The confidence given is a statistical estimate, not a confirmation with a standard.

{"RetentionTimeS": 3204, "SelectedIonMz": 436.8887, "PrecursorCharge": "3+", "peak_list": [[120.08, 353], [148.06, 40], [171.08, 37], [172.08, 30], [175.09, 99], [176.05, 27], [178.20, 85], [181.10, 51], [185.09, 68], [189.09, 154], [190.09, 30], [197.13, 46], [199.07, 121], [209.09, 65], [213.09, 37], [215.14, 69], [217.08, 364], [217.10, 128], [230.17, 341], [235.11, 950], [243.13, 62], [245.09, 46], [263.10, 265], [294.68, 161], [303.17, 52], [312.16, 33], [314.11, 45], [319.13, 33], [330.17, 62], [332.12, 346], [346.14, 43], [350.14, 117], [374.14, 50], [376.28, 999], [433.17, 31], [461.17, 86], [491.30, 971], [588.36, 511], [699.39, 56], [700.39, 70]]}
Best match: DFSELEPDK[TMT6plex] (0.99)
Modifications: a TMT 6/10/11-plex tag on K9; Elemental formula: C55[13C]4H90N11[15N]O21; Calculated mass: 1307.6448 Da; Backbone bonds with an ion: 5 of 8; From protein: Glycogen phosphorylase, liver form (Pygl, Q9ET01); Position in protein: 471-479; Organism: Mus musculus; Order not fixed by the main ion series: D1-F2, E4-E6
Assignments: 376.28 y1 | 491.30 y2 | 588.36 y3 | 294.68 y3²⁺ | 263.10 b2 | 350.14 b3 | 699.39 y4-H2O | 245.09 b2-H2O | 332.12 b3-H2O | 461.17 b4-H2O | 235.11 a2 | 185.09 int PD-CO | 189.09 int SE-CO | 199.07 int SE-H2O | 213.09 int PD | 215.14 int EL-CO | 217.08 int SE | 243.13 int EL | 312.16 int SEL-H2O | 330.17 int SEL | 120.08 imm(F) | 230.17 cleaved tag

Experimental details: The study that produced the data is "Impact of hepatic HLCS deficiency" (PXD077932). The biological source of the sample is Mus musculus. Recorded for this sample: run type: fraction series; material: liver; genotype: Hlcs floxed; time: 24 h fasted; tmt mix: eGFP-injected control and iCre-injected Hlcs liver knockout; fraction: 13. Digest: trypsin. Mass spectrometer Orbitrap Fusion Lumos, fragmentation HCD.